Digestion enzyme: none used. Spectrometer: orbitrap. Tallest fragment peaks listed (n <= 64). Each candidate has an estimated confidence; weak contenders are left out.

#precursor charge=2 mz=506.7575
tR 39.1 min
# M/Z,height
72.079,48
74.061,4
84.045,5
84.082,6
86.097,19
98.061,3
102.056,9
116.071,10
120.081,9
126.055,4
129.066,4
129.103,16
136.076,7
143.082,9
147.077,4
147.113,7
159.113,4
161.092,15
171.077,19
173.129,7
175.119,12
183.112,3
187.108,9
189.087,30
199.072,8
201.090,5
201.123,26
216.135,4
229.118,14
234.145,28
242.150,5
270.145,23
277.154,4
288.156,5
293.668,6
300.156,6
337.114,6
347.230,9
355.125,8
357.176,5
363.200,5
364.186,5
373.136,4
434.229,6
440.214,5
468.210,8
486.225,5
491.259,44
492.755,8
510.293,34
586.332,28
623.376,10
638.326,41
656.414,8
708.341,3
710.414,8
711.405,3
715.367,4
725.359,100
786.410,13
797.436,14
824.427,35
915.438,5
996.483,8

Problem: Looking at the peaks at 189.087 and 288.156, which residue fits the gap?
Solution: gap=99.069; residue=valine (V); residue mass=99.068

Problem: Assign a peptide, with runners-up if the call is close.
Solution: STVSFGASTR (0.99)

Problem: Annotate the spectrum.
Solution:
mz,ion
175.119,y1+ +R
363.200,y3+ +ST
491.259,y5+ +GA
638.326,y6+ +F
725.359,y7+ +S
824.427,y8+ +V
189.087,b2+ +ST
288.156,b3+ +V
171.077,b2-H2O+
270.145,b3-H2O+
357.176,b4-H2O+
161.092,a2+
129.066,internal GA
159.113,internal VS-CO
173.129,internal TV-CO
183.112,internal TV-H2O
187.108,internal VS
201.123,internal TV
72.079,V immonium
74.061,T immonium
120.081,F immonium

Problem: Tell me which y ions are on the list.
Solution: y1, y3, y5, y6, y7 and y8.